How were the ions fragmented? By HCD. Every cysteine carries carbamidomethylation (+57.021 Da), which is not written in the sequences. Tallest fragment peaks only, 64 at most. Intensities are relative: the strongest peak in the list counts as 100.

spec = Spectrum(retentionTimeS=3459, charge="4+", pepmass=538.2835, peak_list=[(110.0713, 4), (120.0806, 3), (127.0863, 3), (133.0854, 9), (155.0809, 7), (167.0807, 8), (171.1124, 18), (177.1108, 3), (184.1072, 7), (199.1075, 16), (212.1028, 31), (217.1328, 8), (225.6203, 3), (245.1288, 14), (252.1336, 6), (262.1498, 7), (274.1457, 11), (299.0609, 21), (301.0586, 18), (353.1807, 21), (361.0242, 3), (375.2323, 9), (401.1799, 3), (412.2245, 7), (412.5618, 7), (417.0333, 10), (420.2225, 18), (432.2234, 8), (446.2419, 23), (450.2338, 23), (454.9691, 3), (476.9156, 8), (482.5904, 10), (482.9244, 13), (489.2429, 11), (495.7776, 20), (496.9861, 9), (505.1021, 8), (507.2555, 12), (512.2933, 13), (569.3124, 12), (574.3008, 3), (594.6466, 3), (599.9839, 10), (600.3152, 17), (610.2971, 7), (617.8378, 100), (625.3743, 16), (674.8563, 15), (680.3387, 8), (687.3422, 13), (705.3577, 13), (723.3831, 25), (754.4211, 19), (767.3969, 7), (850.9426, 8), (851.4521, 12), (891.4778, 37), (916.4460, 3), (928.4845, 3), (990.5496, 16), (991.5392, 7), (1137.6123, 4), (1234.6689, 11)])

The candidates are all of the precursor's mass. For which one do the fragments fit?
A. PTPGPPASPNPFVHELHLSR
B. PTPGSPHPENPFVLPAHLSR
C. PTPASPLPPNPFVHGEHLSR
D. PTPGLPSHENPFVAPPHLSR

Option A.

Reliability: 0.99
Identified fragments:
110.0713,immonium H
120.0806,immonium F
127.0863,int PG-CO
155.0809,int PG
171.1124,a2
184.1072,int PN-CO
199.1075,b2
212.1028,int PN
217.1328,int PF-CO
245.1288,int PF
252.1336,int PGP
262.1498,y2
353.1807,b4
375.2323,y3
412.2245,y10³⁺
412.5618,y10³⁺ M+1
420.2225,int PGPPA
432.2234,b5-H2O
446.2419,y7²⁺
450.2338,b5
482.5904,y12³⁺
482.9244,y12³⁺ M+1
495.7776,y8²⁺
507.2555,int PGPPAS
512.2933,y4
569.3124,y9²⁺
599.9839,y16³⁺
600.3152,b7-H2O
610.2971,int PFVHE
617.8378,y10²⁺
625.3743,y5
674.8563,y11²⁺
687.3422,b8-H2O
705.3577,b8
723.3831,y12²⁺
754.4211,y6
850.9426,y15²⁺
891.4778,y7
916.4460,b10
990.5496,y8
1137.6123,y9
1234.6689,y10